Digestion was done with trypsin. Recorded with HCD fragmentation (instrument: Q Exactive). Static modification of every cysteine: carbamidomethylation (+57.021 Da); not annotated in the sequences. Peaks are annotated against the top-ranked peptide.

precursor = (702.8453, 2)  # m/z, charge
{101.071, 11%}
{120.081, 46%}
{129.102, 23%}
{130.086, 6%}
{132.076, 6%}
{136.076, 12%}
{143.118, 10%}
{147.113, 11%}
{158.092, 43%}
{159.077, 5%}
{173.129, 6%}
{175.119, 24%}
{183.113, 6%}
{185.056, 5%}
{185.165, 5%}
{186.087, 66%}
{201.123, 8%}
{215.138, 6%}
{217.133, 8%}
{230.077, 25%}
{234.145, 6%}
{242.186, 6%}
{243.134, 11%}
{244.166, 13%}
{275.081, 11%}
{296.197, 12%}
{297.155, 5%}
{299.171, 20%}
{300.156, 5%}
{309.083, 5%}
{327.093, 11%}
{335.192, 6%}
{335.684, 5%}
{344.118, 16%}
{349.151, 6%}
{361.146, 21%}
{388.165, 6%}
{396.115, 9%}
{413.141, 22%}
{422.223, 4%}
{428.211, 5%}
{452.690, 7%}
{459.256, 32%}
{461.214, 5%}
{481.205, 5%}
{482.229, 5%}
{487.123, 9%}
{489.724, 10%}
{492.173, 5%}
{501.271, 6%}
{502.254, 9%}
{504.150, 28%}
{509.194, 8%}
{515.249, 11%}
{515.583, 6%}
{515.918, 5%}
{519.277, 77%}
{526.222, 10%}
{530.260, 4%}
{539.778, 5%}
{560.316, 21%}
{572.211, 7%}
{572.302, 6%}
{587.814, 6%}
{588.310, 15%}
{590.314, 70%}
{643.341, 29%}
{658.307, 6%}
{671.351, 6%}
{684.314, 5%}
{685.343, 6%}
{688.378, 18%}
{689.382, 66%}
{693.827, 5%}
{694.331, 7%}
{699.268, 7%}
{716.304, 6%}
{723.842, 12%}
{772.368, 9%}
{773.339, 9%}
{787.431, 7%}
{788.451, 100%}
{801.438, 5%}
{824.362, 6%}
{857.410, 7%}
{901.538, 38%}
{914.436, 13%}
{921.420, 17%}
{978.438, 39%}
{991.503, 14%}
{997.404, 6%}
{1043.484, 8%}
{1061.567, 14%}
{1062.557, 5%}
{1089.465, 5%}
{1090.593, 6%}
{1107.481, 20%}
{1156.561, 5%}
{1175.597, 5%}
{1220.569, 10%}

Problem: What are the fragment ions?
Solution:
- 129.102: y1-H2O
- 130.086: y1-NH3
- 147.113: y1
- 230.077: b2
- 234.145: y2
- 327.093: b3-NH3
- 335.192: y3
- 344.118: b3
- 388.165: int. NCI
- 422.223: y4
- 487.123: b4-NH3
- 501.271: y5-H2O
- 502.254: y5-NH3
- 504.150: b4
- 519.277: y5
- 572.302: y6-H2O
- 588.310: y11(2+)
- 590.314: y6
- 689.382: y7
- 694.331: parent-NH3(2+)
- 716.304: b6
- 788.451: y8
- 901.538: y9
- 1061.567: y10

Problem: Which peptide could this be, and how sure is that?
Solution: DNNCIVVAPSTSK
Estimated probability: 0.99